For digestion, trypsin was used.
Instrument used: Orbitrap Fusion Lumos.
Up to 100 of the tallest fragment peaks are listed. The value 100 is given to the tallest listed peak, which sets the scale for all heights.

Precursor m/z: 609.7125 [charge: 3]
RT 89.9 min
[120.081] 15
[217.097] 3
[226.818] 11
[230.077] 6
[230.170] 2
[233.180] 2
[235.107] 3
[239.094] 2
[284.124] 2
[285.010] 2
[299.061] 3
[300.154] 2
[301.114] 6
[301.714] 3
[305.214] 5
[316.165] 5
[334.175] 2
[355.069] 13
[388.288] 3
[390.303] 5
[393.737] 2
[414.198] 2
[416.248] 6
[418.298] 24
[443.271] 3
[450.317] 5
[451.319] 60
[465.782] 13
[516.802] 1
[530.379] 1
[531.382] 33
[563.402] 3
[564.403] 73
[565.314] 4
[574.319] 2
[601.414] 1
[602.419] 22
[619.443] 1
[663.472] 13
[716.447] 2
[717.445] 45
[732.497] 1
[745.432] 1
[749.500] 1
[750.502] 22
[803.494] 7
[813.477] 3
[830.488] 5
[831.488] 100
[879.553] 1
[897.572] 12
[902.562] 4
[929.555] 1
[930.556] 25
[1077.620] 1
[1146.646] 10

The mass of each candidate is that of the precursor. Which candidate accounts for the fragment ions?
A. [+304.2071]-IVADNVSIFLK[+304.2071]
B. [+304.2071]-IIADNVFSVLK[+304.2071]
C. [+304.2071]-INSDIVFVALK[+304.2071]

Option B, [+304.2071]-IIADNVFSVLK[+304.2071]. b and y ions that find a matching peak: 3 for A, 12 for B and 3 for C.

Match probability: 99%
Peak assignments:
831.488: b5
564.403: y2
451.319: y1
717.445: b4
531.382: b2
930.556: b6
418.298: b1
602.419: b3
750.502: y4
120.081: F immonium
663.472: y3
897.572: y5
1146.646: b8-H2O
803.494: a5
230.077: int(DN)
301.114: int(ADN)
305.214: whole tag
316.165: int(VFS-H2O)
390.303: a1
902.562: a6
217.097: int(FS-H2O)
235.107: int(FS)
813.477: b5-H2O
414.198: int(IADN)
334.175: int(VFS)
300.154: int(IAD)
732.497: y4-H2O
879.553: y5-H2O
1077.620: b7